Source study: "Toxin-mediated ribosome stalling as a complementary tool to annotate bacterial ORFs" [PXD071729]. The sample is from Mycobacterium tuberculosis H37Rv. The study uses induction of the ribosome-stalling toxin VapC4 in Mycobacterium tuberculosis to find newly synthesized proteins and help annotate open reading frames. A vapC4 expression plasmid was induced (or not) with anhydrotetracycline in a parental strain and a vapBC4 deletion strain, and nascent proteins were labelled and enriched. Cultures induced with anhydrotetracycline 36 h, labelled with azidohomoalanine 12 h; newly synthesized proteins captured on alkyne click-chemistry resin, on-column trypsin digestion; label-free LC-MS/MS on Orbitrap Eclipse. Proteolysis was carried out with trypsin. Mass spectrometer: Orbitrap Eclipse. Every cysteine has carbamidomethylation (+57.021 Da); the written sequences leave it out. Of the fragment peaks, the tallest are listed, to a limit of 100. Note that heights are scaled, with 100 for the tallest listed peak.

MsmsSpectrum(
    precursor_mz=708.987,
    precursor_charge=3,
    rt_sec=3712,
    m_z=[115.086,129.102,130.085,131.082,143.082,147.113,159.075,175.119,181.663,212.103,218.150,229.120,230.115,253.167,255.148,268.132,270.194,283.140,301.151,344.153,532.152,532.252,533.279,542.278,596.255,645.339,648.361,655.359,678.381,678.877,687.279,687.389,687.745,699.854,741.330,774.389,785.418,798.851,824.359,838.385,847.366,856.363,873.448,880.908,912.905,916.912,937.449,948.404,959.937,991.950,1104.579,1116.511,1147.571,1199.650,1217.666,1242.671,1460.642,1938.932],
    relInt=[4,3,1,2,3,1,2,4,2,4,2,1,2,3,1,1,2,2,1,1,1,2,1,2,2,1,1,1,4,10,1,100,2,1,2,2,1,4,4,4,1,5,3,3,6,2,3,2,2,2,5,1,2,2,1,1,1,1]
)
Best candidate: AASALDDDDADKVELCAM[Oxidation]AK, 99%
Cleavages seen: 12 of 19; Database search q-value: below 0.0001; Protein: Probable acyl-CoA dehydrogenase FadE9 (fadE9, I6Y4R2); Position in protein: 306-325; Species: Mycobacterium tuberculosis; Precursor neutral mass: 2123.939 Da; Residues the ladder does not order: D8-D11, E14-L15, C16-M18
Marked peaks:
* 115.086 = a2
* 129.102 = y1-H2O
* 130.085 = y1-NH3
* 143.082 = b2
* 147.113 = y1
* 212.103 = b3-H2O
* 218.150 = y2
* 230.115 = b3
* 283.140 = b4-H2O
* 301.151 = b4
* 532.252 = y5-CH4SO
* 533.279 = y9++
* 596.255 = y5
* 645.339 = y6-CH4SO
* 741.330 = y13++
* 798.851 = y14++
* 824.359 = y15-CH4SO++
* 838.385 = y7
* 847.366 = y15-H2O++
* 856.363 = y15++
* 873.448 = y8-CH4SO
* 880.908 = y16-CH4SO++
* 912.905 = y16++
* 937.449 = y8
* 959.937 = y18-CH4SO++
* 991.950 = y18++